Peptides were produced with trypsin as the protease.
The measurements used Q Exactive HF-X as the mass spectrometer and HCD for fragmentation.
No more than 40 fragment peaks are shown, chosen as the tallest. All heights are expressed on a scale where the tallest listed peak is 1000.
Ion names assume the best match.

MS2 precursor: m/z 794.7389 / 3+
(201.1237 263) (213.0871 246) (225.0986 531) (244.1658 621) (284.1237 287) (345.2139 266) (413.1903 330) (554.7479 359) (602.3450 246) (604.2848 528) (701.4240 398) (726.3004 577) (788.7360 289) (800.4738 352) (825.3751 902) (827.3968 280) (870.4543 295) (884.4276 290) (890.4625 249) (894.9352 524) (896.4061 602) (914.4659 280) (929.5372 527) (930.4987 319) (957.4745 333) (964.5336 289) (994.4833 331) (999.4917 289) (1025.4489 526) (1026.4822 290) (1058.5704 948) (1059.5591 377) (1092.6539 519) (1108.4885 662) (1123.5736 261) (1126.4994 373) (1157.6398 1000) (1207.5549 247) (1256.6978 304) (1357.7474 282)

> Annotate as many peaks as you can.
244.1658 y2
345.2139 y3
602.3450 y5
701.4240 y6
800.4738 y7
929.5372 y8
1058.5704 y9
1157.6398 y10
1256.6978 y11
1357.7474 y12
225.0986 b2
726.3004 b7
825.3751 b8
413.1903 b8^2+
896.4061 b9
1025.4489 b10
1126.4994 b11
1108.4885 b11-H2O
554.7479 b11-H2O^2+
1207.5549 b12-H2O
604.2848 b12-H2O^2+
788.7360 parent-H2O^3+
201.1237 internal TV

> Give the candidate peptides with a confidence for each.
HSAVSEDVAETVVEEVVEKTPK
Est. probability: 99%